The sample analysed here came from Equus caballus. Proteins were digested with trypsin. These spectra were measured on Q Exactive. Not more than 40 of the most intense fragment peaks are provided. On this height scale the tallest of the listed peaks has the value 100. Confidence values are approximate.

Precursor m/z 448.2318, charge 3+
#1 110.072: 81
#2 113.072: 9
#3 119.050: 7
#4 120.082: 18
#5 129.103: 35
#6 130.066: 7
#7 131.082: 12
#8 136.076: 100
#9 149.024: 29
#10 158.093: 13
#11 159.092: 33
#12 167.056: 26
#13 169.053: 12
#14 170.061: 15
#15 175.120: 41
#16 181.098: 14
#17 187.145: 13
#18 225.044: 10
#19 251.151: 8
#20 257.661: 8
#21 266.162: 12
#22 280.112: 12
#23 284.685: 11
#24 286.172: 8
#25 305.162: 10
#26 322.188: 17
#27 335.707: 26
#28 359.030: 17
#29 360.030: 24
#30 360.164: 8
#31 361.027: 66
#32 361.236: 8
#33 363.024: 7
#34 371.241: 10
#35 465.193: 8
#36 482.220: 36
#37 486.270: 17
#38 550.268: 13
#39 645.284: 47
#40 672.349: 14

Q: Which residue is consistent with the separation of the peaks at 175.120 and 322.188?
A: It works out to 147.068, which fits phenylalanine (F) (residue mass 147.068).

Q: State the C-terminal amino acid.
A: R = arginine.

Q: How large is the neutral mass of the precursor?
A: The calculation (m/z − 1.00728) × 3 returns 1341.674 Da.

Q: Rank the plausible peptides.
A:
  HKLYGVYC(cam)FR [99%]

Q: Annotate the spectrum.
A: y1 175.120 | y2 322.188 | y3 482.220 | y4 645.284 | b2 266.162 | y1-17 158.093 | y2-17 305.162 | y3-17 465.193 | b3-18 361.236 | immonium H 110.072 | immonium F 120.082 | immonium Y 136.076

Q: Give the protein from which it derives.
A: Hyaluronan and proteoglycan link protein 1 (HAPLN1, Q28381), residues 342 to 351.

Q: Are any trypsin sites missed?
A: 1 missed, following K2.

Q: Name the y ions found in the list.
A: y1, y2, y3 and y4.

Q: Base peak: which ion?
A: The ion immonium Y accounts for m/z 136.076: the immonium ion of tyrosine.